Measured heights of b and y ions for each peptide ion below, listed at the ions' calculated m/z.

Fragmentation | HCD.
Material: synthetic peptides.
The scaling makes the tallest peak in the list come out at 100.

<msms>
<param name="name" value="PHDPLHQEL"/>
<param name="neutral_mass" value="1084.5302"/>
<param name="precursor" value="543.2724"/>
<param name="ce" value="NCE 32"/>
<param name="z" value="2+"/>
<mz>132.102 235.119 349.174 350.146 389.203 413.204 477.725 494.746 526.262 560.283 697.342 736.399 851.426</mz>
<abundance>35 100 8 40 11 26 22 42 39 18 32 56 32</abundance>
<annotation>"y1" "b2" "b6++" "b3" "y3" "b7++" "b8++" "y8++" "y4" "b5" "b6" "y6" "y7"</annotation>
</msms>

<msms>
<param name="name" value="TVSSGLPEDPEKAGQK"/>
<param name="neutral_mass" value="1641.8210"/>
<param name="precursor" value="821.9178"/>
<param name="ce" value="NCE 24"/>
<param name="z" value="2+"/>
<mz>147.113 201.123 288.155 332.193 403.230 432.209 531.325 545.293 549.775 606.317 634.828 678.344 721.860 757.420 771.388 872.447 886.415 1001.490 1098.543 1211.627 1268.648 1311.643 1355.680 1442.712 1496.723</mz>
<abundance>2 7 3 3 4 6 4 16 14 4 4 7 50 31 3 5 6 2 100 3 5 3 2 8 2</abundance>
<annotation>"y1" "b2" "b3" "y3" "y4" "b5" "y5" "b6" "y10++" "y11++" "y12++" "y13++" "y14++" "y7" "b8" "y8" "b9" "y9" "y10" "y11" "y12" "b13" "y13" "y14" "b15"</annotation>
</msms>

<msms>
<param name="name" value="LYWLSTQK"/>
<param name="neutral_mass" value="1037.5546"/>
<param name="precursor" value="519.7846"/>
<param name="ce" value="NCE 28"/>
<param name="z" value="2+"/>
<mz>147.113 275.171 277.155 376.219 381.711 463.251 576.335 762.414 925.478</mz>
<abundance>3 3 19 5 6 32 31 100 19</abundance>
<annotation>"y1" "y2" "b2" "y3" "y6++" "y4" "y5" "y6" "y7"</annotation>
</msms>

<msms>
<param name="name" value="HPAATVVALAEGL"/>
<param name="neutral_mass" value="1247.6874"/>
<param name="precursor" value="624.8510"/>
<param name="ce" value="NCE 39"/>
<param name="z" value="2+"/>
<mz>132.102 189.123 235.119 289.158 306.156 318.166 338.692 374.211 377.193 389.203 430.753 478.241 559.304 577.309 676.378 747.415 860.499 931.536</mz>
<abundance>43 34 33 5 2 4 37 29 7 3 5 8 17 52 60 100 19 6</abundance>
<annotation>"y1" "y2" "b2" "b6++" "b3" "y3" "b7++" "b8++" "b4" "y4" "b9++" "b5" "b12++" "b6" "b7" "b8" "b9" "b10"</annotation>
</msms>

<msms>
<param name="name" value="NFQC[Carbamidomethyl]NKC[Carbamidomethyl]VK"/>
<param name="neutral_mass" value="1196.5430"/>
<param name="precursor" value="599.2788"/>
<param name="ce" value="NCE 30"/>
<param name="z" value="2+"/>
<mz>147.113 246.181 262.119 390.177 406.212 468.723 534.307 542.257 648.350 792.346 808.380 936.439 952.376 1051.445</mz>
<abundance>94 23 35 29 33 37 9 100 31 6 98 94 9 7</abundance>
<annotation>"y1" "y2" "b2" "b3" "y3" "y7++" "y4" "y8++" "y5" "b6" "y6" "y7" "b7" "b8"</annotation>
</msms>

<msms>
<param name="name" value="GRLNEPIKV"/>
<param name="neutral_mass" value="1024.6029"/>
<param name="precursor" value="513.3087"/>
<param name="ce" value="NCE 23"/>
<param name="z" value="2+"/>
<mz>118.086 246.181 334.180 390.722 441.257 454.769 456.318 570.299 667.352 780.436 812.488 908.531</mz>
<abundance>1 31 10 2 2 7 10 19 3 100 1 3</abundance>
<annotation>"y1" "y2" "b6++" "b7++" "b4" "b8++" "y4" "b5" "b6" "b7" "y7" "b8"</annotation>
</msms>

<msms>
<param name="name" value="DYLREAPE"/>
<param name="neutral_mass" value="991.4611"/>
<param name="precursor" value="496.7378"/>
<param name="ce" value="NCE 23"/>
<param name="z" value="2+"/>
<mz>245.113 279.098 316.150 374.685 423.211 439.224 548.283 601.294 677.325 714.378 748.362</mz>
<abundance>91 11 3 8 8 2 3 10 5 29 100</abundance>
<annotation>"y2" "b2" "y3" "b6++" "b7++" "y7++" "b4" "y5" "b5" "y6" "b6"</annotation>
</msms>

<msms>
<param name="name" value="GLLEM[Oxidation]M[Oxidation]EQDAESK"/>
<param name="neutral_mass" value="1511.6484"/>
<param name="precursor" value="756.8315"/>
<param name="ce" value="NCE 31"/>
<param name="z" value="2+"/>
<mz>147.113 171.113 234.145 284.197 363.187 413.239 434.225 549.251 550.715 671.779 677.310 707.310 806.353 953.388 1100.423 1229.466 1342.550</mz>
<abundance>24 67 100 52 22 16 66 56 42 27 45 11 64 77 49 57 13</abundance>
<annotation>"y1" "b2" "y2" "b3" "y3" "b4" "y4" "y5" "y9++" "y11++" "y6" "b6" "y7" "y8" "y9" "y10" "y11"</annotation>
</msms>

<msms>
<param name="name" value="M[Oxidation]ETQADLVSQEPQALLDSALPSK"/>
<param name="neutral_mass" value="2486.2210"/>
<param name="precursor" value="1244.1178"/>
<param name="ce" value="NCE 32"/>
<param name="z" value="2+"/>
<mz>147.113 234.145 277.085 331.198 378.133 444.282 506.192 515.319 577.229 602.351 692.256 717.378 805.340 830.462 904.408 943.546 991.440 1239.694 1248.541 1368.737 1496.796 1583.828 1682.896 1795.980 1911.007 1982.044</mz>
<abundance>11 15 33 100 18 19 17 8 21 29 26 19 22 22 18 12 4 67 5 17 8 53 16 3 3 3</abundance>
<annotation>"y1" "y2" "b2" "y3" "b3" "y4" "b4" "y5" "b5" "y6" "b6" "y7" "b7" "y8" "b8" "y9" "b9" "y12" "b11" "y13" "y14" "y15" "y16" "y17" "y18" "y19"</annotation>
</msms>

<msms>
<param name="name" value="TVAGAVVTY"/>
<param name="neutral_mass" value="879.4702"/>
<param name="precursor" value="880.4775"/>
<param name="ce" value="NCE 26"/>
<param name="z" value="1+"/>
<mz>201.123 272.160 283.129 329.182 400.219 499.287 598.356 609.324 680.361 699.404</mz>
<abundance>9 4 14 9 60 100 31 1 6 13</abundance>
<annotation>"b2" "b3" "y2" "b4" "b5" "b6" "b7" "y6" "y7" "b8"</annotation>
</msms>

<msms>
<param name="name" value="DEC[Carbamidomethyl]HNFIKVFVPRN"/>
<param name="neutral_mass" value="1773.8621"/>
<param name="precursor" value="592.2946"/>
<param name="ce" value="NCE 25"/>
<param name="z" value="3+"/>
<mz>133.061 243.145 245.077 366.214 386.215 402.142 405.107 430.261 485.283 486.803 522.732 542.166 560.337 572.266 617.359 632.352 645.800 656.209 685.888 695.335 731.420 765.904 803.278 859.515 916.362 1044.457</mz>
<abundance>14 2 15 10 40 4 5 27 36 6 7 4 7 75 18 100 13 5 29 8 58 36 29 18 61 7</abundance>
<annotation>"y1" "y4++" "b2" "y6++" "y3" "b6++" "b3" "y7++" "y4" "y8++" "b8++" "b4" "y9++" "b9++" "y10++" "y5" "b10++" "b5" "y11++" "b11++" "y6" "y12++" "b6" "y7" "b7" "b8"</annotation>
</msms>

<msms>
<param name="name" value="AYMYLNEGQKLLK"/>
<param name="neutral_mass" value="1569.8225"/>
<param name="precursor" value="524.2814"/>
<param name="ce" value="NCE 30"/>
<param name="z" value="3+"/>
<mz>147.113 235.108 260.197 343.732 366.148 373.281 465.274 501.376 521.816 603.348 629.434 668.868 686.456 750.400 815.499 929.541 1042.625 1205.689</mz>
<abundance>19 48 11 2 4 5 19 6 45 72 1 100 24 10 16 52 28 6</abundance>
<annotation>"y1" "b2" "y2" "y6++" "b3" "y3" "y8++" "y4" "y9++" "y10++" "y5" "y11++" "y6" "y12++" "y7" "y8" "y9" "y10"</annotation>
</msms>